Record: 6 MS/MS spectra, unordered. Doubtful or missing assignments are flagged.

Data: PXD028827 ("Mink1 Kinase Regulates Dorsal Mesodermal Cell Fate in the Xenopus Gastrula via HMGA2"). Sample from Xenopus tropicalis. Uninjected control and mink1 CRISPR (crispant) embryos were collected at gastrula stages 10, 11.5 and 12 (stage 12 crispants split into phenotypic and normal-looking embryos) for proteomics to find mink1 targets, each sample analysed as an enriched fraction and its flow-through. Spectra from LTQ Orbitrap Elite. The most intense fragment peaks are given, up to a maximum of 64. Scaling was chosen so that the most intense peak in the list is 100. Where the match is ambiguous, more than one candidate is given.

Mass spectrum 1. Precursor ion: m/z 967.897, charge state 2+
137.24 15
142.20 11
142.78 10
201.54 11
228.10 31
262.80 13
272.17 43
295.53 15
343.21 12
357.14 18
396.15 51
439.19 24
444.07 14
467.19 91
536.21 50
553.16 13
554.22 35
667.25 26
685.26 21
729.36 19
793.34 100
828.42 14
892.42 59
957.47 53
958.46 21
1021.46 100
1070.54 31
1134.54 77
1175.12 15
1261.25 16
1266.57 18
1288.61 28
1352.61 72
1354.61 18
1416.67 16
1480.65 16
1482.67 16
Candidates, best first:
* S[Phospho]SAEGASMIEVSSEM[Oxidation]APR (tentative)
* SS[Phospho]AEGASMIEVSSEM[Oxidation]APR (speculative)
The fragments leave the site open.
Peaks accounted for, taking the likeliest candidate:
m/z 228.10: b3-H3PO4
m/z 272.17: y2
m/z 343.21: y3
m/z 357.14: b4-H3PO4
m/z 729.36: y7-CH4SO
m/z 793.34: y7
m/z 828.42: y8-CH4SO
m/z 892.42: y8
m/z 957.47: y9-CH4SO
m/z 958.46: y9-CH4SO iso1
m/z 1021.46: y9
m/z 1070.54: y10-CH4SO
m/z 1134.54: y10
m/z 1288.61: y12-CH4SO
m/z 1352.61: y12
m/z 1416.67: y14-CH4SO
m/z 1480.65: y14

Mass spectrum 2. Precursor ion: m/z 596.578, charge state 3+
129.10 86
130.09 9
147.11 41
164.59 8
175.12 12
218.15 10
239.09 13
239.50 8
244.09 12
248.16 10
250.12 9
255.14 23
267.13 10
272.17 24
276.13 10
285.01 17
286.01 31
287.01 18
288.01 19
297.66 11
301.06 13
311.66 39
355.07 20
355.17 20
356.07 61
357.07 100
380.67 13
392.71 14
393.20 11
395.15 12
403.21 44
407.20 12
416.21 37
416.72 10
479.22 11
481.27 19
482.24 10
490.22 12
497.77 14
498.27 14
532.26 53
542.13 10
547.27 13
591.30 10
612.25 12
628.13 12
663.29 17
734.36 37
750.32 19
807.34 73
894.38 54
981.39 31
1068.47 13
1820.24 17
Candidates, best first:
* SRTHS[Phospho]ASSSGSMEMPR (fair)
* S[Phospho]RTHSASSSGSMEMPR (speculative)
The fragments leave the site open.
Peaks accounted for, taking the likeliest candidate:
m/z 164.59: b3-NH3++
m/z 175.12: y1
m/z 255.14: y2-NH3
m/z 272.17: y2
m/z 276.13: b5-H3PO4++
m/z 311.66: b6-H3PO4++
m/z 355.17: b7-H3PO4++
m/z 395.15: b7-H2O++
m/z 403.21: y3
m/z 482.24: b4
m/z 532.26: y4
m/z 663.29: y5
m/z 750.32: y6
m/z 807.34: b7
m/z 894.38: b8
m/z 981.39: b9
m/z 1068.47: y10

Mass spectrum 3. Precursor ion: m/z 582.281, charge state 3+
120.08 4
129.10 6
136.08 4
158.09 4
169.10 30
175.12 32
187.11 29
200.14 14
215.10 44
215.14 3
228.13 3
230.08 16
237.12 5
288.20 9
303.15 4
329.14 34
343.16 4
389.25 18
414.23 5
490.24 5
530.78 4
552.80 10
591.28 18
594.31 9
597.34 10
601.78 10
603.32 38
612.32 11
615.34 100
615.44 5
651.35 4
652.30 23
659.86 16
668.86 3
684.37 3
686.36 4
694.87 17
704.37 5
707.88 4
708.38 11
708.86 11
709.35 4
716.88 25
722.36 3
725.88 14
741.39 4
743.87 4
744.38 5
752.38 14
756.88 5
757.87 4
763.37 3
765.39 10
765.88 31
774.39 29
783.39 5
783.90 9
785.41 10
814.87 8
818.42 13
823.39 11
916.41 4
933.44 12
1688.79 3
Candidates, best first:
* VDNLTYRTS[Phospho]PETLR (good)
Peaks accounted for:
m/z 136.08: imm Y
m/z 158.09: y1-NH3
m/z 175.12: y1
m/z 187.11: a2
m/z 200.14: int(NL-CO)
m/z 215.10: b2
m/z 215.14: int(LT)
m/z 228.13: int(NL)
m/z 230.08: int(DN)
m/z 288.20: y2
m/z 329.14: b3
m/z 343.16: int(DNL)
m/z 389.25: y3
m/z 552.80: y9-H3PO4++
m/z 597.34: y5-H2O
m/z 601.78: y9++
m/z 603.32: y10-H3PO4++
m/z 615.34: y5
m/z 652.30: y10++
m/z 659.86: y11-H3PO4++
m/z 684.37: y6-H3PO4
m/z 708.86: y11++
m/z 709.35: y11++ iso1
m/z 716.88: y12-H3PO4++
m/z 774.39: y13-H3PO4++
m/z 785.41: y7-H3PO4
m/z 814.87: y13-NH3++
m/z 823.39: y13++

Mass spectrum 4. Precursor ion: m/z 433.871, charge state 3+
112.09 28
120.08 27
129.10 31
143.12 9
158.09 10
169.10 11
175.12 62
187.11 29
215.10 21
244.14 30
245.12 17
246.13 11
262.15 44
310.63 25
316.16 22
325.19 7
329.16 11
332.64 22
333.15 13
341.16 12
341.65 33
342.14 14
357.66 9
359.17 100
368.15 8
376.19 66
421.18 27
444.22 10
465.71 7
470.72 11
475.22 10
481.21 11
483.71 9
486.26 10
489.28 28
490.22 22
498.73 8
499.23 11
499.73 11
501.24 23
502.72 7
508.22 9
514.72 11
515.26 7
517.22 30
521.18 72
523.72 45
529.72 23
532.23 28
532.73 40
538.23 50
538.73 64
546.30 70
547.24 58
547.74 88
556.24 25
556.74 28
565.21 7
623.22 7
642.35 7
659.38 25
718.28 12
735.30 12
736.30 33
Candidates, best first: not identified

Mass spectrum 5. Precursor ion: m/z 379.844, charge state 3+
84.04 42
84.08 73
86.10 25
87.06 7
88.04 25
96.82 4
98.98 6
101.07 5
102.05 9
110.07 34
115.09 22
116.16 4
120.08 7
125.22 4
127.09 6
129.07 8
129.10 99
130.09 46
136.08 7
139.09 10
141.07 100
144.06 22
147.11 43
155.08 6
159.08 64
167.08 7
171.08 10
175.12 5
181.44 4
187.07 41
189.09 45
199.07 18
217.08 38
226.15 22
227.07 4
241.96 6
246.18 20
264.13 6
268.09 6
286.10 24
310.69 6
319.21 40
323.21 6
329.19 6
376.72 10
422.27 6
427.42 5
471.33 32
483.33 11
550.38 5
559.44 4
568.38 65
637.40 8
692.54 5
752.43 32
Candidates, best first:
* ADTDS[Phospho]PPKVK (firm)
Peaks accounted for:
m/z 84.08: imm K-NH3
m/z 88.04: imm D
m/z 129.10: y1-H2O
m/z 130.09: y1-NH3
m/z 147.11: y1
m/z 159.08: a2
m/z 187.07: b2
m/z 246.18: y2
m/z 319.21: y6-H3PO4++
m/z 323.21: int(PPK)
m/z 376.72: y7-H3PO4++
m/z 422.27: int(PPKV)
m/z 471.33: y4
m/z 568.38: y5
m/z 637.40: y6-H3PO4
m/z 752.43: y7-H3PO4

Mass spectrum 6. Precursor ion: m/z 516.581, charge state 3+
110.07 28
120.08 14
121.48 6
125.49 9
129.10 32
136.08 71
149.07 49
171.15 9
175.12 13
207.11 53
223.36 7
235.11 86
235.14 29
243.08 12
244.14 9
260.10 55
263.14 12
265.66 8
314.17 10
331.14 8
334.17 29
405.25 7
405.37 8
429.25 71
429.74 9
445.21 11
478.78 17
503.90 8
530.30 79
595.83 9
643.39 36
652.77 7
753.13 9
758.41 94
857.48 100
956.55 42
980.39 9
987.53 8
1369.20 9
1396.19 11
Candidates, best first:
* MQAYVVDITGKS[Phospho]R (good)
* MQAYVVDIT[Phospho]GKSR (speculative)
The fragments leave the site open.
Peaks accounted for, taking the likeliest candidate:
m/z 136.08: imm Y
m/z 175.12: y1
m/z 207.11: int(AY-CO)
m/z 235.11: int(AY)
m/z 235.14: int(YV-CO)
m/z 243.08: b2-NH3
m/z 244.14: y2-H3PO4
m/z 260.10: b2
m/z 263.14: int(YV)
m/z 265.66: y5-H3PO4++
m/z 314.17: int(VVD)
m/z 331.14: b3
m/z 334.17: int(AYV)
m/z 429.25: y4-H3PO4
m/z 478.78: y9-H3PO4++
m/z 530.30: y5-H3PO4
m/z 595.83: y11-H3PO4++
m/z 643.39: y6-H3PO4
m/z 758.41: y7-H3PO4
m/z 857.48: y8-H3PO4
m/z 956.55: y9-H3PO4